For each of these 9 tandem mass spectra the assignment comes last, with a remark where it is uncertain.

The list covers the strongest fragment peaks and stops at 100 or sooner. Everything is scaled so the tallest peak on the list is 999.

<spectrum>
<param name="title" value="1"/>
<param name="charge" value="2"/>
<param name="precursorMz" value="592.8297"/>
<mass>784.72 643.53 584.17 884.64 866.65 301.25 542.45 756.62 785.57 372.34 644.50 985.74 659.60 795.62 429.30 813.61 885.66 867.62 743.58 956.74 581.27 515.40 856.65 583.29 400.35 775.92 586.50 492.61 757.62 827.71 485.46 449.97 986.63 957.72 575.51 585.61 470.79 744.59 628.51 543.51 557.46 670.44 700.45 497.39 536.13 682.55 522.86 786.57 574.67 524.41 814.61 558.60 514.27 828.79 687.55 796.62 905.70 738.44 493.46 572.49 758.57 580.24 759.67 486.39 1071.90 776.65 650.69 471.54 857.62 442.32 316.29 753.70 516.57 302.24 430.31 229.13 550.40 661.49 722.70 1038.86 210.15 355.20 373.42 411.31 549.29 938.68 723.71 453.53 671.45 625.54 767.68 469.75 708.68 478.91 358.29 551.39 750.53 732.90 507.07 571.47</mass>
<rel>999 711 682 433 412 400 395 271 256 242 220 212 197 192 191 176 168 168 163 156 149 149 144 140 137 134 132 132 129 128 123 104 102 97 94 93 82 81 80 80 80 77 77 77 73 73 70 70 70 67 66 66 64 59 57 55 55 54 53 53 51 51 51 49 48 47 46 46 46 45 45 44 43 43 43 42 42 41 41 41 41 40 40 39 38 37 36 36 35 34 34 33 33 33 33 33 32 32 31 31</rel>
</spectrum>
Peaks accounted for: 301.25 y3; 372.34 y4; 485.46 y5; 586.50 y6; 643.53 y7; 756.62 y8; 827.71 y9; 956.74 y10; 358.29 b3; 429.30 b4; 542.45 b5; 700.45 b7; 813.61 b8; 884.64 b9; 625.54 y7-H2O; 938.68 y10-H2O; 411.31 b4-H2O; 524.41 b5-H2O; 682.55 b7-H2O; 795.62 b8-H2O; 866.65 b9-H2O; 571.47 a6; 856.65 a9; 584.17 precursor-H2O(2+); 373.42 y4 M+1; 430.31 b4 M+1; 486.39 y5 M+1; 543.51 b5 M+1; 644.50 y7 M+1; 757.62 y8 M+1; 796.62 b8-H2O M+1; 814.61 b8 M+1; 828.79 y9 M+1; 867.62 b9-H2O M+1; 885.66 b9 M+1; 957.72 y10 M+1
Likeliest peptide: IDEALGTIAPGK - near certain
Share of listed intensity explained: 53%
Bonds covered: 8 of 11
Observed mass: 1183.645 Da
Order taken from the database: I1-D2, P10-K12

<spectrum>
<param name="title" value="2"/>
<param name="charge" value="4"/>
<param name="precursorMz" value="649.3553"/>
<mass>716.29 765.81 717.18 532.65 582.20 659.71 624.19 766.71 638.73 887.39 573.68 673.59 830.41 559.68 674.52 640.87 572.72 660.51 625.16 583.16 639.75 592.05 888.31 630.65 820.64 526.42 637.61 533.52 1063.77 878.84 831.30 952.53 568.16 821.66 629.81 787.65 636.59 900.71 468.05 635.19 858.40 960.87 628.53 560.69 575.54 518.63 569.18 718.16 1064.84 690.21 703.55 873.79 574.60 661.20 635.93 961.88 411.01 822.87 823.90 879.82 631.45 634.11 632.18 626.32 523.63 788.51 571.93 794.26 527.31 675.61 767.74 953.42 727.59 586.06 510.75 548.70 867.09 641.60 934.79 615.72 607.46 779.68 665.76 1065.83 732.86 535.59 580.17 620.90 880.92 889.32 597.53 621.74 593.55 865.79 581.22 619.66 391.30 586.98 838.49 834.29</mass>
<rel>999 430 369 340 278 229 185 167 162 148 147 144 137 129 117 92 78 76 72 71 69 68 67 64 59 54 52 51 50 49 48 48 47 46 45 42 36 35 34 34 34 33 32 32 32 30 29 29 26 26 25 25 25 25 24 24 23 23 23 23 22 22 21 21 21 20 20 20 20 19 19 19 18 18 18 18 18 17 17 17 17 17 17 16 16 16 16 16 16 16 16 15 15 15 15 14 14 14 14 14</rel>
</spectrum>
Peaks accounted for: 624.19 y11(2+); 659.71 y12(2+); 716.29 y13(2+); 765.81 y14(2+); 830.41 y15(2+); 887.39 y16(2+); 526.42 b6; 673.59 b7; 532.65 b10(2+); 582.20 b11(2+); 638.73 b12(2+); 527.31 b6 M+1
Likeliest peptide: RGAAGLFFN[Deamidated]EVLAPYLGIPKDESK via the M+1 peak - toss-up or RGAAGLFFNEVLAPYLGIPKDESK via the M+2 peak - toss-up
The extra dalton could be deamidation or an isotope peak.
Observed mass: 2593.392 Da (M+1 peak)

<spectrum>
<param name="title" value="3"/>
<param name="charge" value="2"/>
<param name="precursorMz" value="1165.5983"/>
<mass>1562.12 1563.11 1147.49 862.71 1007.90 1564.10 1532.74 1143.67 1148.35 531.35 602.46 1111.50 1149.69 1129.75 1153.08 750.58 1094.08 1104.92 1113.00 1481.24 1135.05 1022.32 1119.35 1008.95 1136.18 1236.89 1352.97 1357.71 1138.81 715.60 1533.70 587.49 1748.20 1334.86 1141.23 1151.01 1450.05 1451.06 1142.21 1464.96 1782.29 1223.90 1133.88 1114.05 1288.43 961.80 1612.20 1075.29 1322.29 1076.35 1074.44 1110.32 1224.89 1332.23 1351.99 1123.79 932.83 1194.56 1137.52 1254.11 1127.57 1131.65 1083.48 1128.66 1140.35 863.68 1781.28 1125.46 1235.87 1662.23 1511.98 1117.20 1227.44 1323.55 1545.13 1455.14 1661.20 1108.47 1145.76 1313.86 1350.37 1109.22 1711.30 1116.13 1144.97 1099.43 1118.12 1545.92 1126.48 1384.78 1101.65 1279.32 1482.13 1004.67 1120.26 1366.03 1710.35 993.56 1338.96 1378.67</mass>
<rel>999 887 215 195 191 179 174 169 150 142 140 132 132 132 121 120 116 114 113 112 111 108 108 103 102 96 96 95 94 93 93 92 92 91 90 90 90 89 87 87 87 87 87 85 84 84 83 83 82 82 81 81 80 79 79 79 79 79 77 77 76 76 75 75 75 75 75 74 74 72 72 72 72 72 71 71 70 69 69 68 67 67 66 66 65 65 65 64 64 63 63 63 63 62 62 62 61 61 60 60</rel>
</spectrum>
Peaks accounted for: 531.35 y5; 602.46 y6; 715.60 y7; 862.71 y8; 961.80 y9; 1223.90 y11; 1464.96 y13; 1562.12 y14; 1661.20 y15; 1748.20 y16; 1334.86 y12-NH3; 750.58 b7-H2O; 1450.05 b13-H2O; 863.68 y8 M+1; 1224.89 y11 M+1; 1451.06 b13-H2O M+1; 1563.11 y14 M+1; 1662.23 y15 M+1
Likeliest peptide: FTLGYSVPLQDFVFLAPDGSR via the M+1 peak - near certain
Share of listed intensity explained: 32%
Bonds covered: 10 of 20
Observed mass: 2329.182 Da (M+1 peak)
Order taken from the database: F1-Y5, L9-Q10, D11-F12, P17-R21

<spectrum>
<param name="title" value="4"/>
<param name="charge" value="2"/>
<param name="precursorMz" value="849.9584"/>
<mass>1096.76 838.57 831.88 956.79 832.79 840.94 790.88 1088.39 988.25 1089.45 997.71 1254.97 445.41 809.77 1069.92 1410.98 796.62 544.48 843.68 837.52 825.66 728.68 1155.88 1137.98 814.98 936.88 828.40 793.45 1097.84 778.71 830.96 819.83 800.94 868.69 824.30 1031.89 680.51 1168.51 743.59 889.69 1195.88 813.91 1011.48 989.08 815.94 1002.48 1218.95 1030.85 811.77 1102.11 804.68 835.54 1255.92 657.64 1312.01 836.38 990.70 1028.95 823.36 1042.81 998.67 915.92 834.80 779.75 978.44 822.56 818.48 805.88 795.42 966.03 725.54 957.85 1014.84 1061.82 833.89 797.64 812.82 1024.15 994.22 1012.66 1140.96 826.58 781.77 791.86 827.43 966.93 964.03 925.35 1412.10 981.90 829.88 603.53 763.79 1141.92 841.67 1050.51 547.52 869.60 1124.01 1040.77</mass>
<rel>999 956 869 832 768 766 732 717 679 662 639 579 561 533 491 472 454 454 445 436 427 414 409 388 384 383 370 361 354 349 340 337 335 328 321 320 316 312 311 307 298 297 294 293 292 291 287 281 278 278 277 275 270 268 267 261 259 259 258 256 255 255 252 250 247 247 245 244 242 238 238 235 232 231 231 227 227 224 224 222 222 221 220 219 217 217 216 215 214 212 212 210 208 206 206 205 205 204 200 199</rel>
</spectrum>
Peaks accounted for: 445.41 y5; 544.48 y6; 657.64 y7; 728.68 y8; 843.68 y9; 956.79 y10; 1069.92 y11; 1140.96 y12; 743.59 b8; 1042.81 b11; 1155.88 b12; 1254.97 b13; 1312.01 b14; 1410.98 b15; 725.54 b8-H2O; 840.94 precursor-H2O(2+); 957.85 y10 M+1; 1255.92 b13 M+1; 1412.10 b15 M+1
Likeliest peptide: AATGEEALIDALVGVGGR - near certain
Share of listed intensity explained: 22%
Bonds covered: 10 of 17
Taxon: Selaginella moellendorffii
Observed mass: 1697.902 Da
Order taken from the database: A1-E6, G16-R18

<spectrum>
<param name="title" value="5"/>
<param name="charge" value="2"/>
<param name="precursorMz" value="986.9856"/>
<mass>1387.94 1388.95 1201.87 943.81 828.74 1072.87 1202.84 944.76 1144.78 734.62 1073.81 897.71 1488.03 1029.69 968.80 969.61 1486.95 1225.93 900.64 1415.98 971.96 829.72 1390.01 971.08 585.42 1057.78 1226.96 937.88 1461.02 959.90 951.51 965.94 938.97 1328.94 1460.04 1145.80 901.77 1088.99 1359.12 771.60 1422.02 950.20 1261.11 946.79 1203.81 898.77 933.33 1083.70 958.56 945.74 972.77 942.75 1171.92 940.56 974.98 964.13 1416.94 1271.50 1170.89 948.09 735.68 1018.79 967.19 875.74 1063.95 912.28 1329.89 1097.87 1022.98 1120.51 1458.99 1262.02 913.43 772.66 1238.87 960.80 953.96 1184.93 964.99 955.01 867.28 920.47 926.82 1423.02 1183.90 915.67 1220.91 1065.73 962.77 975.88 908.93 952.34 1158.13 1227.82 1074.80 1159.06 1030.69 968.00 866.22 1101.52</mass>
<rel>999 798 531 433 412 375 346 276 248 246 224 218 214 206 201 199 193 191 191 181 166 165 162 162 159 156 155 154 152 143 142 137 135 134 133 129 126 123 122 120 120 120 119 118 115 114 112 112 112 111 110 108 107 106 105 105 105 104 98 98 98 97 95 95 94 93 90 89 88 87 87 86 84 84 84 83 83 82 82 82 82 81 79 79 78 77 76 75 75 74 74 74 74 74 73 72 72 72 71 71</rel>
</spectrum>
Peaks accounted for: 828.74 y8; 943.81 y9; 1072.87 y10; 1201.87 y11; 1387.94 y12; 1486.95 y13; 585.42 b6; 771.60 b7; 900.64 b8; 1029.69 b9; 1144.78 b10; 926.82 y9-NH3; 1183.90 y11-H2O; 829.72 y8 M+1; 944.76 y9 M+1; 1030.69 b9 M+1; 1073.81 y10 M+1; 1145.80 b10 M+1; 1202.84 y11 M+1; 1388.95 y12 M+1; 1488.03 y13 M+1
Likeliest peptide: LGDAEVWEEDPSELAIAK via the M+1 peak - very likely
Share of listed intensity explained: 42%
Bonds covered: 6 of 17
Observed mass: 1971.957 Da (M+1 peak)
Order taken from the database: L1-E5, P11-K18

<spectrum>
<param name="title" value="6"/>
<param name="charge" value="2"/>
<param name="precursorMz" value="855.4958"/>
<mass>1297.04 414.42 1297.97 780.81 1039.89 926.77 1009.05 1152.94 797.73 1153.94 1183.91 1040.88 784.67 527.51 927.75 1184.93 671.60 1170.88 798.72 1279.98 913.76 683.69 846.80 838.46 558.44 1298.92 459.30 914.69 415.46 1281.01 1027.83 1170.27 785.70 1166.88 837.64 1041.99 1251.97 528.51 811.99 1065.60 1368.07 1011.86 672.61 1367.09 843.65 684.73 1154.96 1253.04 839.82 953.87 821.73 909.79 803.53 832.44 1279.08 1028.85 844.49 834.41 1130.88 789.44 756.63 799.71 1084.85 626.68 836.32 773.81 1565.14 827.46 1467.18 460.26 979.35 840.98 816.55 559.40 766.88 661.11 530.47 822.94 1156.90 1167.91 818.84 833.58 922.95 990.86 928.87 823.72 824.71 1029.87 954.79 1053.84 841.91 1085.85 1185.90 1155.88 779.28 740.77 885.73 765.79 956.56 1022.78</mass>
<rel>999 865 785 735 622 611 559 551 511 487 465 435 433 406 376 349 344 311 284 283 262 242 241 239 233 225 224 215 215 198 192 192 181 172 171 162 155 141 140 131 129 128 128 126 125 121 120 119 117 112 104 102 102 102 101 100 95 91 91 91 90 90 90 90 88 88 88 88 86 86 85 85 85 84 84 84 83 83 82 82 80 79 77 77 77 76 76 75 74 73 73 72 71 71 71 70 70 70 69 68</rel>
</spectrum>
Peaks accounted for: 414.42 y4; 527.51 y5; 626.68 y6; 683.69 y7; 797.73 y8; 926.77 y9; 1039.89 y10; 1152.94 y11; 1251.97 y12; 1367.09 y13; 459.30 b4; 558.44 b5; 671.60 b6; 784.67 b7; 913.76 b8; 1027.83 b9; 1084.85 b10; 1183.91 b11; 1297.04 b12; 1022.78 y10-NH3; 1166.88 b11-NH3; 1279.98 b12-NH3; 530.47 a5; 756.63 a7; 885.73 a8; 846.80 precursor-H2O(2+); 415.46 y4 M+1; 460.26 b4 M+1; 528.51 y5 M+1; 559.40 b5 M+1; 672.61 b6 M+1; 684.73 y7 M+1; 785.70 b7 M+1; 798.72 y8 M+1; 927.75 y9 M+1; 1028.85 b9 M+1; 1040.88 y10 M+1; 1085.85 b10 M+1; 1153.94 y11 M+1; 1167.91 b11-NH3 M+1; 1184.93 b11 M+1; 1253.04 y12 M+1; 1281.01 b12-NH3 M+1; 1297.97 b12 M+1; 1368.07 y13 M+1
Likeliest peptide: PFVDVLLENGVLPGIK - near certain
Share of listed intensity explained: 65%
Bonds covered: 10 of 15
Observed mass: 1708.977 Da
Order taken from the database: P1-V3, P13-K16

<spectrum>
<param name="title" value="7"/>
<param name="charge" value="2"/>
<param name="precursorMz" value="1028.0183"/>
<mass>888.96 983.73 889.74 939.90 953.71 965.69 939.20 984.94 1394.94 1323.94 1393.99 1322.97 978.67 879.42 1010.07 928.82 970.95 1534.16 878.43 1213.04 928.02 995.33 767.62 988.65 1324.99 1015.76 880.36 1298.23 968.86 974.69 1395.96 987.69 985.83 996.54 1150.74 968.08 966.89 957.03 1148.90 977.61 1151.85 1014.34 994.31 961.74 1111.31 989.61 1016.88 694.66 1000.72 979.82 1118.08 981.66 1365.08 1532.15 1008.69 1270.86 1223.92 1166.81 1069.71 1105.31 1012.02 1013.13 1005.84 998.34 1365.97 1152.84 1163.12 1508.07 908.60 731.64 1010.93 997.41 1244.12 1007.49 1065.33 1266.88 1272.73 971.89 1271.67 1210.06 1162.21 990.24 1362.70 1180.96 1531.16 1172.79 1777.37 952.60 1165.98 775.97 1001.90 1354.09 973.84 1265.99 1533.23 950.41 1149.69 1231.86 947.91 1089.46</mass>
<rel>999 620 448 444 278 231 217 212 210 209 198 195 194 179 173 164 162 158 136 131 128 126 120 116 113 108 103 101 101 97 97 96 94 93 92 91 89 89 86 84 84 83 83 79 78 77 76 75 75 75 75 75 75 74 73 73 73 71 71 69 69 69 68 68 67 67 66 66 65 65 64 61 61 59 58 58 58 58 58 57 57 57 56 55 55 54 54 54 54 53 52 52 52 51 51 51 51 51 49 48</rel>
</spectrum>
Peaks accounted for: 987.69 y9; 1150.74 y10; 1265.99 y11; 1322.97 y12; 1393.99 y13; 731.64 b7; 1165.98 b11; 1148.90 b11-NH3; 1266.88 a12; 888.96 y17(2+) or y8; 1151.85 y10 M+1; 1394.94 y13 M+1
Likeliest peptide: NYPATLAGDYVESELAAIR via the M+2 peak - long shot
Observed mass: 2054.022 Da (M+2 peak)

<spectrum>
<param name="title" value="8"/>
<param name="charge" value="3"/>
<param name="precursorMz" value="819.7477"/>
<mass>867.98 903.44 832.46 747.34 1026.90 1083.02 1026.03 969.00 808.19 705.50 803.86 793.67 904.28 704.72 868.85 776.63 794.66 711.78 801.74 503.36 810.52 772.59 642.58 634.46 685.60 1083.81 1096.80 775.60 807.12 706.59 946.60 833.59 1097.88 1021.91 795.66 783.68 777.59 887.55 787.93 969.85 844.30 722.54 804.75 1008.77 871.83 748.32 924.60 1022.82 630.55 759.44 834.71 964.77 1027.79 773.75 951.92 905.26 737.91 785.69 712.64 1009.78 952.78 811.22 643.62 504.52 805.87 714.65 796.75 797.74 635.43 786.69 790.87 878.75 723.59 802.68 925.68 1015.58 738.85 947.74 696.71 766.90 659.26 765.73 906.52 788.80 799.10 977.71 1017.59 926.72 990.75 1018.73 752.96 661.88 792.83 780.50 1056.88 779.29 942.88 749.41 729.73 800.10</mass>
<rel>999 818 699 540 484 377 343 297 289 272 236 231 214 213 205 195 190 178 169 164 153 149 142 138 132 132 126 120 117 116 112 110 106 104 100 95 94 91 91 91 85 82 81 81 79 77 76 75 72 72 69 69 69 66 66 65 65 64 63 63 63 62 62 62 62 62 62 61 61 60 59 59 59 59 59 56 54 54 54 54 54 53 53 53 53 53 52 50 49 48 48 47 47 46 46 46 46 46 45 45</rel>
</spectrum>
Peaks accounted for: 642.58 y5; 711.78 y13(2+); 747.34 y14(2+); 803.86 y15(2+); 832.46 y16(2+); 867.98 y17(2+); 903.44 y18(2+); 969.00 y19(2+); 1026.90 y20(2+); 1083.02 y21(2+); 643.62 y5 M+1
Likeliest peptide: EYLDMAAGIAVN[Deamidated]SLGHGDPLWVK - very likely
Share of listed intensity explained: 37%
Bonds covered: 10 of 22
Observed mass: 2456.221 Da
Order taken from the database: E1-Y2, V11-D18, P19-K23

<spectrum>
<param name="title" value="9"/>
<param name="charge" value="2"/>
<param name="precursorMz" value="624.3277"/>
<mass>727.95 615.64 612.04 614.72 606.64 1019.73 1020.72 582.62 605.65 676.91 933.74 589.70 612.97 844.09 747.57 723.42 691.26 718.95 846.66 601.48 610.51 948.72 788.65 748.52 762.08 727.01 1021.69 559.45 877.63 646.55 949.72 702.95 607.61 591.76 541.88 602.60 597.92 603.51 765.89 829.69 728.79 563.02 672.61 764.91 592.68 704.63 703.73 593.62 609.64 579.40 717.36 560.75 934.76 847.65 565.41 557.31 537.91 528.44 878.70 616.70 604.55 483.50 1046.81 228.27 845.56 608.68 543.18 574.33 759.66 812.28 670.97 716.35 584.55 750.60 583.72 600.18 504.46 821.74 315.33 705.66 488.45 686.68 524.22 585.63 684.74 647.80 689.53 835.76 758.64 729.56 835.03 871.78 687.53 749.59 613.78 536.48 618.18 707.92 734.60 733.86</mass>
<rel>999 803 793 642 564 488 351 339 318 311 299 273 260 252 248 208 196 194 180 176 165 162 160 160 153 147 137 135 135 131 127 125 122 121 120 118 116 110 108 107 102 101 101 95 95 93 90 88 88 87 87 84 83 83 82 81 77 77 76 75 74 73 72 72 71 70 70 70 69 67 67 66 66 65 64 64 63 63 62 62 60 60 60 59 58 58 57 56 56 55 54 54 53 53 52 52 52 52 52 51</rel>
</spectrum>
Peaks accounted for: 488.45 y4; 601.48 y5; 877.63 y7; 948.72 y8; 1019.73 y9; 646.55 b6; 759.66 b7; 584.55 y5-NH3; 614.72 precursor-H2O(2+); 878.70 y7 M+1; 1020.72 y9 M+1
Likeliest peptide: VQAAEM[Oxidation]IELAR via the M+1 peak - near certain
Share of listed intensity explained: 16%
Bonds covered: 5 of 10
Observed mass: 1246.641 Da (M+1 peak)
Order taken from the database: V1-Q2, E5-M6, E8-R11

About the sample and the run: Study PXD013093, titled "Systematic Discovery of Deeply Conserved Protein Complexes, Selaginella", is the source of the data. Species: Selaginella moellendorffii. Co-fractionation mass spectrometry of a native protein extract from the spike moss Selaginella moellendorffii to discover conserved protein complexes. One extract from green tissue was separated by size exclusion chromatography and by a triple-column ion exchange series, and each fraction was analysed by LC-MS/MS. Native extract in Tris/NaCl/NP40 buffer; SEC or triple-column ion exchange (PolyWax, PolyWax, PolyCAT) HPLC fractionation; SP3 or ultrafiltration buffer exchange, reduction/alkylation, trypsin digest, C18 desalting; 75 min data-dependent LC-MS/MS on Orbitrap Fusion/Lumos. Proteolytic enzyme: trypsin. Recorded on Orbitrap Fusion Lumos. Fragment masses are of low resolution, good to about 0.5 m/z.